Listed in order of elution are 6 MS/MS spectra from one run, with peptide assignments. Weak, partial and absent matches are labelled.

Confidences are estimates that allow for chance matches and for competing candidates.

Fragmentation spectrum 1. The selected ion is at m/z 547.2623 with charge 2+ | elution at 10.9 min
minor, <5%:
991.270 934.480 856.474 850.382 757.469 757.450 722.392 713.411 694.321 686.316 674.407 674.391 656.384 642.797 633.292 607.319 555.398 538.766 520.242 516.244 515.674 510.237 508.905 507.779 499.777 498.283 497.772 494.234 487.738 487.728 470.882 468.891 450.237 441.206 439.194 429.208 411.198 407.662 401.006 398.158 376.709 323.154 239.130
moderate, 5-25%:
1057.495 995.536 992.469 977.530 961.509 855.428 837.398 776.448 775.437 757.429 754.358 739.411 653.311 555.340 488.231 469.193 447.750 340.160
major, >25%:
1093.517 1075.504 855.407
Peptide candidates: not identified

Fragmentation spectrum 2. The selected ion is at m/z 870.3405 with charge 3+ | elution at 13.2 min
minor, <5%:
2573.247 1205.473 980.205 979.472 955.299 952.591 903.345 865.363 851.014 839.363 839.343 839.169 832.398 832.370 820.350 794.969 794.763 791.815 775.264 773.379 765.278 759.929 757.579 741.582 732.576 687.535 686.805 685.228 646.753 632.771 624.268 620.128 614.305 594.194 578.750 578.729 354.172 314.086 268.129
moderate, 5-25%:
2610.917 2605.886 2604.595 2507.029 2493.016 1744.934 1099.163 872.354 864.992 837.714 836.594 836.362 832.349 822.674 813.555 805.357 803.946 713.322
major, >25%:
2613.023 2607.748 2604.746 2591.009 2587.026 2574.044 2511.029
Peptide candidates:
1) RIAVEYSDSDDDSEFDENDWSD [possible, 60%]
2) something unlisted [possible, 40%]
Fragment matches: y6 at 765.278; b14++ at 791.815; b15++ at 865.363

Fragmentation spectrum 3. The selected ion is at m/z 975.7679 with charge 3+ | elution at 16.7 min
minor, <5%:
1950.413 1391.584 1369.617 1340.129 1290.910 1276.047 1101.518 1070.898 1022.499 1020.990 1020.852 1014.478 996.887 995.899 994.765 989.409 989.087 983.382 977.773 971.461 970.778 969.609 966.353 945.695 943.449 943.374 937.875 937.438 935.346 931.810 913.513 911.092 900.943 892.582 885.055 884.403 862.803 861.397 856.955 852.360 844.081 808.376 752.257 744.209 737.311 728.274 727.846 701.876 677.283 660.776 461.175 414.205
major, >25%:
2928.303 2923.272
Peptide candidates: no peptide assigned

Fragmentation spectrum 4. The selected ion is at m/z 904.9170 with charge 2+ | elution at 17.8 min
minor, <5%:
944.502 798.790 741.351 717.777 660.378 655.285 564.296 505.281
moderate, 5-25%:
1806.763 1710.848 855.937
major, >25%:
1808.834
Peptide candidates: none found

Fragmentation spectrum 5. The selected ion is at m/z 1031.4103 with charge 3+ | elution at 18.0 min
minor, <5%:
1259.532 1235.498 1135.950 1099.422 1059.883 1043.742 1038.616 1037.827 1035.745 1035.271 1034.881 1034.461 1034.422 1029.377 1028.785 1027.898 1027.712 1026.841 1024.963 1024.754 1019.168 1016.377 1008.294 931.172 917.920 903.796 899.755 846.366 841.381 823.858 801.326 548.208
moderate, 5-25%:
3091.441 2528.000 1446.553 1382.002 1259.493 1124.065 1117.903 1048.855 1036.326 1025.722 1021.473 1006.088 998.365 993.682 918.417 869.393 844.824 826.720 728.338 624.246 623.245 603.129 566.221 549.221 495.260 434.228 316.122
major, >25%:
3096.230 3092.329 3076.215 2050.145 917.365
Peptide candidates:
1) SGGNSYGSGGASYNPGSHGGY[Phospho]GGGSGGGSSYQGK [unlikely, 30%]
2) SGGNSYGSGGASYNPGSHGGYGGGS[Phospho]GGGSSYQGK [unlikely, 10%]
3) SGGNSYGSGGASYNPGSHGGYGGGSGGGS[Phospho]SYQGK [unlikely, 5%]
4) SGGNSYGSGGASYNPGSHGGYGGGSGGGSS[Phospho]YQGK [unlikely, 5%]
5) something unlisted [possible, 50%]
Fragment matches (top candidate): y4 at 495.260; y20++ at 917.365; y23++ at 1099.422; y27++ at 1235.498; b4 at 316.122; b6 at 566.221; b7 at 623.245; b14 at 1259.493; b6-H2O at 548.208; b25-H2O++ at 1117.903; prec-NH3+++ at 1025.722

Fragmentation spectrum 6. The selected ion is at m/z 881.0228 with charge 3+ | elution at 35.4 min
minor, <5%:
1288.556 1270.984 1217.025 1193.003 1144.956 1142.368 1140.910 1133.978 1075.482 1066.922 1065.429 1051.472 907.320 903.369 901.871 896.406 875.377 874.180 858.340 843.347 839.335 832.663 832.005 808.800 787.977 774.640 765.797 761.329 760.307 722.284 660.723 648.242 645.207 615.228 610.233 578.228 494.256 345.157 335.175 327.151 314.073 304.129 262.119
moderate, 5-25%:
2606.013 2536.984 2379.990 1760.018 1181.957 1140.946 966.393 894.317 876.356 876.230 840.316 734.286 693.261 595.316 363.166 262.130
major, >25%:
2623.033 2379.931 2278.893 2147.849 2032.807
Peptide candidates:
1) NFTMDTESSVY[Phospho]NFEGEDYREK [probable, 90%]
PTMs: phosphorylation on Y11
Chemical formula: C110H158N27O45PS
Mass error: +3.9 ppm
Order not fixed by the main ion series: N1-F2, S9-E14, G15-D17, Y18-K21
Fragment matches: y4 at 595.316; y7 at 896.406; y13++ at 858.340; y14++ at 901.871; y15++ at 966.393; y16 at 2032.807; y17 at 2147.849; y18 at 2278.893; y19 at 2379.931; b2 at 262.119; b3 at 363.166; b7 at 839.335; y17-H2O++ at 1065.429; y19-NH3++ at 1181.957; b3-H2O at 345.157; b6-NH3 at 693.261; a3 at 335.175

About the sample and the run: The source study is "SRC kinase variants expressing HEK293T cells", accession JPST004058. The specimen is from Homo sapiens. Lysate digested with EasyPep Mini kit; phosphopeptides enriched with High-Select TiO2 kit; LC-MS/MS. Experimental condition: strain: HEK293T; material: cell lysate; extract: TiO2 phosphopeptide enrichment. Proteolytic enzyme: trypsin.